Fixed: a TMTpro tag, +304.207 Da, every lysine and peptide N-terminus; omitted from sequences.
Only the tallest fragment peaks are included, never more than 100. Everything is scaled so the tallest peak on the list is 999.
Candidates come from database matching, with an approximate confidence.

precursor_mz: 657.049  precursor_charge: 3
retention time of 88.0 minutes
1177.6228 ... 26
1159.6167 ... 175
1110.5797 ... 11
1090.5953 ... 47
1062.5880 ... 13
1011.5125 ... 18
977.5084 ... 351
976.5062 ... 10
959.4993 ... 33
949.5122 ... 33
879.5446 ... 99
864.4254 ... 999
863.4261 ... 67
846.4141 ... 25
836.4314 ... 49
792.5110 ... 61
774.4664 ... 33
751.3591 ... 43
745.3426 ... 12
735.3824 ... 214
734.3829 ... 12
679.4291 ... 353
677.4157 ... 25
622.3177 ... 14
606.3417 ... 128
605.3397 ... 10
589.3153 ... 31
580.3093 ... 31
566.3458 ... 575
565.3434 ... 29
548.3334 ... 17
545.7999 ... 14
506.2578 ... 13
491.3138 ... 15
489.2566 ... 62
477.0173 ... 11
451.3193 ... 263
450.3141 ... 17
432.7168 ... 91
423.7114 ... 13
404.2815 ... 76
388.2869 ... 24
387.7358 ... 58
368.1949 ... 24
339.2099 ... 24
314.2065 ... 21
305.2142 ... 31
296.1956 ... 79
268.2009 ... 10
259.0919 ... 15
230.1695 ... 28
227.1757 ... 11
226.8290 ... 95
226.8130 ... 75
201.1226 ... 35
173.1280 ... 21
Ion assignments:
451.3193: y1
566.3458: y2
679.4291: y3
792.5110: y4
879.5446: y5
404.2815: b1
491.3138: b2
606.3417: b3
735.3824: b4
864.4254: b5
977.5084: b6
1090.5953: b7
1177.6228: b8
548.3334: y2-H2O
846.4141: b5-H2O
959.4993: b6-H2O
1159.6167: b8-H2O
836.4314: a5
949.5122: a6
173.1280: internal LS-CO
201.1226: internal LS
227.1757: internal LL
259.0919: internal EE
296.1956: internal LLS-H2O
314.2065: internal LLS
305.2142: tag ion
First choice: VSDEELLSLIDK, probability 0.99
Molecular formula: C75[13C]14H151N15[15N]4O29; Monoisotopic mass: 1968.1276 Da; Source protein: NAD-dependent malic enzyme (maeA, Q6MJE4); Species: Bdellovibrio bacteriovorus; Measured neutral mass: 1968.125 Da
Further peaks fit a co-eluting peptide: MGEEIFVAEQFVPAPPEK, charge 4, m/z 657.36; its peaks: b3 622.3177, y3 677.4157, b4 751.3591, y4 774.4664, b6 1011.5125, b7 1110.5797

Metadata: The biological source of the sample is Bdellovibrio bacteriovorus HD100. Sample details: strain: HD100 and K-12 MG1655; material: cell pellet; genotype: wild type; medium: Ca/HEPES buffer. The proteins were cleaved with trypsin. The mass spectrometer used for acquisition was Orbitrap Fusion Lumos.